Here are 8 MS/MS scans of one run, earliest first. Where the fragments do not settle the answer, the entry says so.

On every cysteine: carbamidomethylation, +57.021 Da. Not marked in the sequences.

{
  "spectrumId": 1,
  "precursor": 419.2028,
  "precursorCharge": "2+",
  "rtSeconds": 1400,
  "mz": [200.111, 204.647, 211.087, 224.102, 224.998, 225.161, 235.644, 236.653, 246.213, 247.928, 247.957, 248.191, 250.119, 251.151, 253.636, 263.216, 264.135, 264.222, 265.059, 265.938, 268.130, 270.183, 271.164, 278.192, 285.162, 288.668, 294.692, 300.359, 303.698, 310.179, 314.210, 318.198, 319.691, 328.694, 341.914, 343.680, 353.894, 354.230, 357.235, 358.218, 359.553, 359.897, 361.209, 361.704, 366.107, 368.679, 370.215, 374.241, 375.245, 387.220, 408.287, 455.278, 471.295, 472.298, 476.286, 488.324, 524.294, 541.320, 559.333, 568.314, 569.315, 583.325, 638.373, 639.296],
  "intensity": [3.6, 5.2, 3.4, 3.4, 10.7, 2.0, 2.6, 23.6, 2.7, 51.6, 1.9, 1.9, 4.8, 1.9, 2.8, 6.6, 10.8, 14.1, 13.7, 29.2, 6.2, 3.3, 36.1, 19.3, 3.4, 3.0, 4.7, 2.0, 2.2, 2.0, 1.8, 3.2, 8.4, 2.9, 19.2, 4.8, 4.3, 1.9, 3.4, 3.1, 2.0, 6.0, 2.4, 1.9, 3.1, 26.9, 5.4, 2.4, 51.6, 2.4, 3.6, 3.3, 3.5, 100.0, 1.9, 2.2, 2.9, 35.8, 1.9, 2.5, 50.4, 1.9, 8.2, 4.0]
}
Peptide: TPS[Phospho]PPPR[Label:13C(6)]
Confidence: very strong
What each peak is:
y4+	472.298
y3+	375.245
y5-H3PO4++	271.164
y5-H3PO4+	541.320
y6++	368.679
y4++	236.653
y2+	278.192
internal-PS[Phospho]	265.059
y6-H3PO4++	319.691
y6-H3PO4+	638.373
b3-H3PO4+	268.130
precursor-H3PO4++	370.215
y5+	639.296
y3-H2O+	357.235
y3-NH3+	358.218
b3+	366.107

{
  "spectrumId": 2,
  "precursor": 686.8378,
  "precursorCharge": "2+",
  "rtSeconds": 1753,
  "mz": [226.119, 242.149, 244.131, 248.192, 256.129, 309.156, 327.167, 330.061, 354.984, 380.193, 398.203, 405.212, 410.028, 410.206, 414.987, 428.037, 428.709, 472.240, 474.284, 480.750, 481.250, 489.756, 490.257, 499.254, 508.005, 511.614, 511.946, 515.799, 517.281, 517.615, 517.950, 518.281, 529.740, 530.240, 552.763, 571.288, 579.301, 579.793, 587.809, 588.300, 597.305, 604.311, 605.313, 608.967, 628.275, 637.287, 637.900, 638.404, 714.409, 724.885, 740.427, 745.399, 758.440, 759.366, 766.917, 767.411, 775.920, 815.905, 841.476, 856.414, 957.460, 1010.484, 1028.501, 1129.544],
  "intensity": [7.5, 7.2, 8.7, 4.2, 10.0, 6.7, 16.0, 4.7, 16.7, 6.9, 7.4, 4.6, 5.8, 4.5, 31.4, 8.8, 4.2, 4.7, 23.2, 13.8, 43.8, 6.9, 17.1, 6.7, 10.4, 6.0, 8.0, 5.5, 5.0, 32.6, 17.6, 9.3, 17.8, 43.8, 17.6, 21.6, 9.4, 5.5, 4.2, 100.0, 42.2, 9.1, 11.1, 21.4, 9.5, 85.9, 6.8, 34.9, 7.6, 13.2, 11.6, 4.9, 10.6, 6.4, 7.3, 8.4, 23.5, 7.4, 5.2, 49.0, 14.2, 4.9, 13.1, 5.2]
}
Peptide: AATTATPAATTS[Phospho]PK[Label:2H(4)]
Confidence: moderate
Alternative assignments: AATTATPAAT[Phospho]TSPK[Label:2H(4)] [very weak]; AATTATPAATT[Phospho]SPK[Label:2H(4)] [very weak]
What each peak is (top candidate):
y8+	856.414
b4-H2O+	327.167
y9+	957.460
y10+	1028.501
y8-H3PO4+	758.440
b3+	244.131
b3-H2O+	226.119
b5-H2O+	398.203
b6-H2O+	499.254
y7+	759.366
y11+	1129.544
y10-H2O+	1010.484
y8++	428.709
y2+	248.192

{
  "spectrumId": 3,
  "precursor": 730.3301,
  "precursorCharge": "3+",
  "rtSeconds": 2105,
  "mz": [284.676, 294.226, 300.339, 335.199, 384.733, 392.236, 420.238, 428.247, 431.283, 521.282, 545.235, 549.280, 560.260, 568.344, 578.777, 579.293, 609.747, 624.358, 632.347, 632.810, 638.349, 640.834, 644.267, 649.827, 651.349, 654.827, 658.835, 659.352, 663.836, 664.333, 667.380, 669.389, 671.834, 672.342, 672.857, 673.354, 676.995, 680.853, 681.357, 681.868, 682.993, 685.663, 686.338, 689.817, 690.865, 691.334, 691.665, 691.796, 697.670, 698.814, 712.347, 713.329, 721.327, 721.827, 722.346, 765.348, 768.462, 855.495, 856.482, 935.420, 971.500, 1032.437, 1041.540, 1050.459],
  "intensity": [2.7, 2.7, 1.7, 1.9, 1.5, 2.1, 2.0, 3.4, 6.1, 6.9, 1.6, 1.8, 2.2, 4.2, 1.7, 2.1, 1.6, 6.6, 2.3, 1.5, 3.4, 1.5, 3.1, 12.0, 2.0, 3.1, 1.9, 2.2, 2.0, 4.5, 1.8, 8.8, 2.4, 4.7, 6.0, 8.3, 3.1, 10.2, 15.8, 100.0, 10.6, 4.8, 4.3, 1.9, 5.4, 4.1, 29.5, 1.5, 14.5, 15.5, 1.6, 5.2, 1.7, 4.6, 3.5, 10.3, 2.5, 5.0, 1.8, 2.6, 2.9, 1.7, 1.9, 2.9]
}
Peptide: R[Label:13C(6)]EEQTDTS[Phospho]DGESVTHHIR[Label:13C(6)]
Confidence: weak
Alternative assignments: R[Label:13C(6)]EEQTDT[Phospho]SDGESVTHHIR[Label:13C(6)] [weak]
What each peak is (top candidate):
precursor-H3PO4+++	697.670
b6+	765.348
y5+	669.389
y9++	521.282
y3+	431.283
y7+	855.495
y4+	568.344
y7++	428.247
b9-H3PO4+	1050.459
y4++	284.676
y2+	294.226
b8-H3PO4+	935.420
y6+	768.462
y12-H3PO4++	663.836
y9+	1041.540
y5++	335.199
b4+	549.280
y6++	384.733

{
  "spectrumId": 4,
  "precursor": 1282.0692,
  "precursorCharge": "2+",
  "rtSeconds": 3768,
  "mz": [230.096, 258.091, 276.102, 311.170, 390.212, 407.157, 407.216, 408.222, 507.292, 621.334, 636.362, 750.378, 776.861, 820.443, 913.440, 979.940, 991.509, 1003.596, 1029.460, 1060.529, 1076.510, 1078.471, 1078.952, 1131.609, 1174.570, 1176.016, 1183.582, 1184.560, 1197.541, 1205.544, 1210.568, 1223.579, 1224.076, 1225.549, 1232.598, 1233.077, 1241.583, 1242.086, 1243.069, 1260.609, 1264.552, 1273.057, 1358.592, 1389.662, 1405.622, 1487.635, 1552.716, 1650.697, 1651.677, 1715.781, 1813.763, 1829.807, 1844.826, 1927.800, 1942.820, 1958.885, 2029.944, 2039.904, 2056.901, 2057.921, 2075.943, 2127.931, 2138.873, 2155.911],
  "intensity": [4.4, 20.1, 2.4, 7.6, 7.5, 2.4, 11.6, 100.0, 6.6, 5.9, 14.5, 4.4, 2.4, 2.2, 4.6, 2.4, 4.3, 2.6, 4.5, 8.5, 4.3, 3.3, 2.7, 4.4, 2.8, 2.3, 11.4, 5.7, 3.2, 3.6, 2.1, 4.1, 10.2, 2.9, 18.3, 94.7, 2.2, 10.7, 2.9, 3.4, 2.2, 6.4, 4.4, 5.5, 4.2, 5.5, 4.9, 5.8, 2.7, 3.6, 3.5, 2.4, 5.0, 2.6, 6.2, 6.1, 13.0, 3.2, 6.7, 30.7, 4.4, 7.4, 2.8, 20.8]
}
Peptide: VLCTR[Label:13C(6)]PSGNS[Phospho]AEEYYENVPCK[Label:2H(4)]
Confidence: very strong
What each peak is:
y3+	408.222
precursor-H3PO4++	1233.077
b18-H3PO4+	2057.921
b18+	2155.911
internal-PC	258.091
b5+	636.362
b10-H3PO4+	1060.529
y2+	311.170
y3-H2O+	390.212
a18+	2127.931
y4+	507.292
precursor-H2O++	1273.057
b16+	1942.820
b17-H3PO4+	1958.885
y5+	621.334
b14+	1650.697
b13-H3PO4+	1389.662
b13+	1487.635
b16-H3PO4+	1844.826
b14-H3PO4+	1552.716
y7+	913.440
y6+	750.378
internal-PC-CO	230.096
b12+	1358.592
b9+	991.509
y8+	1076.510
y11+	1405.622
b15-H3PO4+	1715.781
y9+	1205.544
b15+	1813.763
b12-H3PO4+	1260.609
b18++	1078.471
b18-NH3+	2138.873
y16+	1927.800
b17-H3PO4++	979.940
y16-H3PO4+	1829.807
b14-H3PO4++	776.861
internal-YEN	407.157
b7+	820.443

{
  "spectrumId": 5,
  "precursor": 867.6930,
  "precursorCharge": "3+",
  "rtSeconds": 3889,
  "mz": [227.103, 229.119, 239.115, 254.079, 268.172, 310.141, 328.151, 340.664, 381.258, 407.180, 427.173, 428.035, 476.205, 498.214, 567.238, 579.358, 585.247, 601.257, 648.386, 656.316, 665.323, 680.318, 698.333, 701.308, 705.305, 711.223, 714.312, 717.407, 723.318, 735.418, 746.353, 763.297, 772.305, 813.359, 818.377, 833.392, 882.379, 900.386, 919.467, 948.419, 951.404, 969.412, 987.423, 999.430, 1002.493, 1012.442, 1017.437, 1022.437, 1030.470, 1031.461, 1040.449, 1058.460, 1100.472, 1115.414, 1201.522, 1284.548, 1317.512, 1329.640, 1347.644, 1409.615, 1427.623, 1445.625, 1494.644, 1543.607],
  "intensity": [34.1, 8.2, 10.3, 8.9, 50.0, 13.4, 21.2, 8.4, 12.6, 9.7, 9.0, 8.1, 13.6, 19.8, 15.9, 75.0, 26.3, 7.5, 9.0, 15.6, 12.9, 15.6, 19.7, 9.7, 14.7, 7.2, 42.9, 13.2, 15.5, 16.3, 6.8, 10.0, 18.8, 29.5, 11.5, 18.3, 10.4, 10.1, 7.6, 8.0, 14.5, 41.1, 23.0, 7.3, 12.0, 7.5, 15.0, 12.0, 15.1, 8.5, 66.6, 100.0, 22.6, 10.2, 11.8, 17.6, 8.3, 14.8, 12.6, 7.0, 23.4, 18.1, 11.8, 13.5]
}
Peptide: HTGMASIDSSAPETTS[Phospho]DSS[Phospho]PTLSR[Label:13C(6)]
Confidence: very strong
What each peak is:
b11+	1058.460
y5+	579.358
b11-H2O+	1040.449
y2+	268.172
b10-H2O+	969.412
internal-PE	227.103
b8+	813.359
b6+	585.247
b10+	987.423
internal-PET	328.151
b5+	498.214
b7+	698.333
y13++	772.305
y7+	833.392
y13-H3PO4+	1445.625
b13+	1284.548
y7-H3PO4+	735.418
b6-H2O+	567.238
b7-H2O+	680.318
y13-H3PO4++	723.318
a11+	1030.470
y9-H3PO4+	1017.437
y13+	1543.607
internal-PET-H2O	310.141
y3+	381.258
b9-H2O+	882.379
b2+	239.115
y9+	1115.414
b9+	900.386
y13-H2O++	763.297
b8++	407.180
b4+	427.173
y6-H3PO4+	648.386
b7-H2O++	340.664
y11+	1317.512
internal-ID	229.119
y8+	948.419
internal-PETTS[Phospho]D	711.223
y6+	746.353

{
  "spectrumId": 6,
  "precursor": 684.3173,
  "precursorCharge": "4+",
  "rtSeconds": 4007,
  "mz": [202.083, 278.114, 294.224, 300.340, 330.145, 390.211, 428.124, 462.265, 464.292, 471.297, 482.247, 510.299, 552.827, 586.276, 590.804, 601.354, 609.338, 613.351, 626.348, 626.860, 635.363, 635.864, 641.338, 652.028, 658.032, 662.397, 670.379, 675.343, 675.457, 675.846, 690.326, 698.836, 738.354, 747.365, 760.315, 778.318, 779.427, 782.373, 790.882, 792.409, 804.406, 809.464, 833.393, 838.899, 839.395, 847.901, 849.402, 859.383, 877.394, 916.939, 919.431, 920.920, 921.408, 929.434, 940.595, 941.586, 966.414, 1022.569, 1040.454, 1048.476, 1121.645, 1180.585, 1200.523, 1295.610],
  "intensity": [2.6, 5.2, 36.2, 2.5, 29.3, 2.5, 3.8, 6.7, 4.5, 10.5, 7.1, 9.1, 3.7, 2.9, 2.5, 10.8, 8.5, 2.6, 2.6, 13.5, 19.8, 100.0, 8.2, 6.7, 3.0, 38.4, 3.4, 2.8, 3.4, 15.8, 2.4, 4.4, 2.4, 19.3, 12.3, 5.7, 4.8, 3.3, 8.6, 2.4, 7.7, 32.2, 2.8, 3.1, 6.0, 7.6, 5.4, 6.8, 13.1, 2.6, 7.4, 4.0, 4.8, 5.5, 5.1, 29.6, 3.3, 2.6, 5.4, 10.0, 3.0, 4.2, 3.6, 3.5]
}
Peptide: YR[Label:13C(6)]SS[Phospho]PTVYNSPTDK[Label:2H(4)]EDYMTDLR[Label:13C(6)]
Confidence: moderate
Alternative assignments: YR[Label:13C(6)]S[Phospho]SPTVYNSPTDK[Label:2H(4)]EDYMTDLR[Label:13C(6)] [very weak]
What each peak is (top candidate):
y2+	294.224
y12++	747.365
b7+	877.394
b6-H2O+	760.315
y8+	1048.476
y4+	510.299
y13++	790.882
y5+	641.338
y6+	804.406
y14++	847.901
y7+	919.431
b4-H3PO4+	482.247
b7-H2O+	859.383
y14-NH3++	839.395
b6+	778.318
y15++	929.434
b8+	1040.454
a7+	849.402
y11++	698.836
y9+	1180.585
y15-NH3++	920.920
y10+	1295.610
y13-NH3++	782.373
y14-H2O++	838.899
b16-H3PO4++	916.939
b7-H3PO4++	390.211
y9++	590.804
y12-H2O++	738.354
y11-NH3++	690.326

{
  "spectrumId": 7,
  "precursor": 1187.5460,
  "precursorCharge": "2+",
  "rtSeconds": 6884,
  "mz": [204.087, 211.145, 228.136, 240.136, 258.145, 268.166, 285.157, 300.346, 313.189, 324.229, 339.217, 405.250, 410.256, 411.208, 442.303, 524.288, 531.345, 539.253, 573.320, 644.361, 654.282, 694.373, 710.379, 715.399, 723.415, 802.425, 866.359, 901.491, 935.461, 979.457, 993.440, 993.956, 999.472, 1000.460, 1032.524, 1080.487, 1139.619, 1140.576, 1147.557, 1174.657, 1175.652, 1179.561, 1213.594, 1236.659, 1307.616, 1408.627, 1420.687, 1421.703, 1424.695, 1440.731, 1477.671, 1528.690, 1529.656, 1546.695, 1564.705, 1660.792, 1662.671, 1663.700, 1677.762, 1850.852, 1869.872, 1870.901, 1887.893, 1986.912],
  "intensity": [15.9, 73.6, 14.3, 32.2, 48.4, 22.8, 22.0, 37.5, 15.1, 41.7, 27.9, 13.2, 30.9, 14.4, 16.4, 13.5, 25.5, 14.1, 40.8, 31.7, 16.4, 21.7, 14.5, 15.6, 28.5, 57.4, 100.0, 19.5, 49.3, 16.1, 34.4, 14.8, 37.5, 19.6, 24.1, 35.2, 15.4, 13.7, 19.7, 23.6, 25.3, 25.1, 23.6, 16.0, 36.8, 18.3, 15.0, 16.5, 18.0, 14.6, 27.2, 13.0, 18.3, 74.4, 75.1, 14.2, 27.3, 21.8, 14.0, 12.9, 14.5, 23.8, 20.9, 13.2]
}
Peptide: VASMPLISS[Phospho]TCDMVSAAYASTK[Label:2H(4)]
Confidence: moderate
Alternative assignments: VASMPLIS[Phospho]STCDMVSAAYASTK[Label:2H(4)] [very weak]; VASMPLISST[Phospho]CDMVSAAYASTK[Label:2H(4)] [very weak]
What each peak is (top candidate):
y15-H3PO4+	1564.705
y8+	802.425
b3+	258.145
internal-PLI	324.229
y5+	573.320
y12+	1307.616
y18++	993.440
b3-H2O+	240.136
y6+	644.361
y4+	410.256
y3+	339.217
y15+	1662.671
y14-H3PO4+	1477.671
y10+	1032.524
y18-H3PO4+	1887.893
y11+	1147.557
y9+	901.491
y13+	1408.627
y7+	715.399
y16-H3PO4+	1677.762

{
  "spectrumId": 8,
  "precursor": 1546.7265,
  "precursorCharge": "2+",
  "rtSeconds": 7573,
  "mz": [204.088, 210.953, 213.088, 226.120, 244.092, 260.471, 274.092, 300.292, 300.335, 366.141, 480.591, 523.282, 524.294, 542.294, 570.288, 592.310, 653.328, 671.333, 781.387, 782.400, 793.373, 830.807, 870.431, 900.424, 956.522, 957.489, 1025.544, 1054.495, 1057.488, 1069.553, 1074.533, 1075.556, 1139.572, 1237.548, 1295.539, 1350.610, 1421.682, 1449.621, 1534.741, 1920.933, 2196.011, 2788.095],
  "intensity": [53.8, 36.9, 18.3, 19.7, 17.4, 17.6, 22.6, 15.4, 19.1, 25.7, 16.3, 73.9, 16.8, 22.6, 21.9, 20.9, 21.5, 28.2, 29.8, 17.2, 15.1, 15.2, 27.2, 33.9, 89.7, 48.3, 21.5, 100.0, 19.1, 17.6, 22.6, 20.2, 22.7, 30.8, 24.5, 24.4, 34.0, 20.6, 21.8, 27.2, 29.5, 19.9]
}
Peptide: DAGVGGLTQAGFLSGELALNS[Phospho]PGPLS[Phospho]PSGMK[Label:2H(4)]
Confidence: strong
What each peak is:
y10+	1054.495
y10-H3PO4+	956.522
y5+	523.282
y14-H3PO4+	1421.682
y8+	900.424
y12-H3PO4+	1237.548
b9-H2O+	781.387
b8+	671.333
b10+	870.431
y19-H3PO4+	1920.933
b12+	1074.533
a7+	542.294
b7+	570.288
y15-H3PO4+	1534.741
b8-H2O+	653.328
y6-H3PO4+	592.310
b12-NH3+	1057.488
b3+	244.092

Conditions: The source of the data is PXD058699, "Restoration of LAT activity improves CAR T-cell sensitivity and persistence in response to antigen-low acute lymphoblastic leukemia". Sample source (organism): Homo sapiens. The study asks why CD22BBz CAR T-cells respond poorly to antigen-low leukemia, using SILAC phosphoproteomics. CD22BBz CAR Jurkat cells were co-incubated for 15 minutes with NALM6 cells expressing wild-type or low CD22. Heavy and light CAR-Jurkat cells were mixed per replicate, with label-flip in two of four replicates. Recorded for this sample: strain: Jurkat (CD22BBz CAR clone) co-incubated with NALM6; material: cells; time: 15 min co-incubation; extract: phosphopeptides (TiO2 and Fe-NTA enrichment); fraction: high pH fraction 11. Enzyme: trypsin. These are HCD spectra acquired on Q Exactive HF-X.